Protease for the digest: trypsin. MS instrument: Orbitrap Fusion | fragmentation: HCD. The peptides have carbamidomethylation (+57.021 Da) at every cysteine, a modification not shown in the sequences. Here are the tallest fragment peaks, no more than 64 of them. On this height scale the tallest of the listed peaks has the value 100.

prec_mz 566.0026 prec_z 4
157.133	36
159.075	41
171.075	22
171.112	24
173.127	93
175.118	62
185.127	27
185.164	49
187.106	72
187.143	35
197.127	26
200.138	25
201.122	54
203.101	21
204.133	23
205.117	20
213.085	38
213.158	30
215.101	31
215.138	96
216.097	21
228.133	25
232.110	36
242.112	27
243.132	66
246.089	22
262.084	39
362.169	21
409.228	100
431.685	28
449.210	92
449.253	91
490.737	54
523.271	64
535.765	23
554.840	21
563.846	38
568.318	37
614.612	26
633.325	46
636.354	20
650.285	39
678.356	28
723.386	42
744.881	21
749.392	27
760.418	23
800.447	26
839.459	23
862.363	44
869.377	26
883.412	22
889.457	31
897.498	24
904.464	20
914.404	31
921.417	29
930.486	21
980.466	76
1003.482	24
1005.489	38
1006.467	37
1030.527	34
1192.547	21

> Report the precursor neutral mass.
2259.981 Da = 4 × (m/z − 1.00728).

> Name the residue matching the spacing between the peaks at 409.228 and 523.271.
The gap equals 114.043 and corresponds to asparagine (N), which has a residue mass of 114.043.

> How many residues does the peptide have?
Its length is 20 residues.

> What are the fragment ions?
b2: 159.075
y1: 175.118
y3²⁺: 205.117
b3-H2O: 242.112
y3: 409.228
y8²⁺: 490.737
y4: 523.271
y16³⁺: 614.612
y5: 636.354
internal-PDVSHN: 650.285
y6: 723.386
y7: 883.412
y16²⁺: 921.417
y8: 980.466
y10: 1192.547

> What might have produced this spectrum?
ASTCPDVSHNPDPCSLNPHR (99%)

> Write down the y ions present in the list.
y1, y3, y4, y5, y6, y7, y8, y10 and y16.

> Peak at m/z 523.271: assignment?
The ion observed at m/z 523.271 is y4. It represents the last 4 residues (NPHR), charge 1+.

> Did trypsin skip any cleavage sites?
Zero.